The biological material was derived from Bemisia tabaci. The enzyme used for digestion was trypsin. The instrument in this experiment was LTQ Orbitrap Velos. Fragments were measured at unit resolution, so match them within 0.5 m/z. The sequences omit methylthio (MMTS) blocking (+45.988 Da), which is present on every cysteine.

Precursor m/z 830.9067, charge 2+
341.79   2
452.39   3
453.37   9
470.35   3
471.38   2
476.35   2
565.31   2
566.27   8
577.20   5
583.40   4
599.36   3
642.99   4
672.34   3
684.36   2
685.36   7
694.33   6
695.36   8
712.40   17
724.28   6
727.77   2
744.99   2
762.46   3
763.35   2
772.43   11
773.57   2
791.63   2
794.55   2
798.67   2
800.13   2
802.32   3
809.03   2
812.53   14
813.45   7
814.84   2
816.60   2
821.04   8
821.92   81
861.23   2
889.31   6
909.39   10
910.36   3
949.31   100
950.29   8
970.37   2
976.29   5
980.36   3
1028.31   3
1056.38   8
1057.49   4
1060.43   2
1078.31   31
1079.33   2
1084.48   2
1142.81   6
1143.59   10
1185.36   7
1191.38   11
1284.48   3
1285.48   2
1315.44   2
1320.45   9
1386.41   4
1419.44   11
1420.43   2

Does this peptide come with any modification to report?
Nope.

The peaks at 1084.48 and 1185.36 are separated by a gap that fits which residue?
The match is threonine (T): gap 100.88, residue mass 101.05.

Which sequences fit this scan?
1. QIVELEPQFTEDGR (confidence 90%)

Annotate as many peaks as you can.
577.20 y5 | 724.28 y6 | 949.31 y8 | 1078.31 y9 | 1191.38 y10 | 1320.45 y11 | 1419.44 y12 | 583.40 b5 | 712.40 b6 | 1084.48 b9 | 1185.36 b10 | 1060.43 y9-H2O | 565.31 b5-H2O | 566.27 b5-NH3 | 694.33 b6-H2O | 695.36 b6-NH3 | 684.36 a6 | 909.39 a8 | 821.92 precursor-H2O^2+ | 950.29 y8 13C | 1079.33 y9 13C | 1420.43 y12 13C

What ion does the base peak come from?
At m/z 949.31 the ion is y8, which denotes the last 8 residues (PQFTEDGR), charge 1+.

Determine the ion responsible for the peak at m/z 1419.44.
The peak at m/z 1419.44 belongs to y12, i.e. the last 12 residues (VELEPQFTEDGR), charge 1+.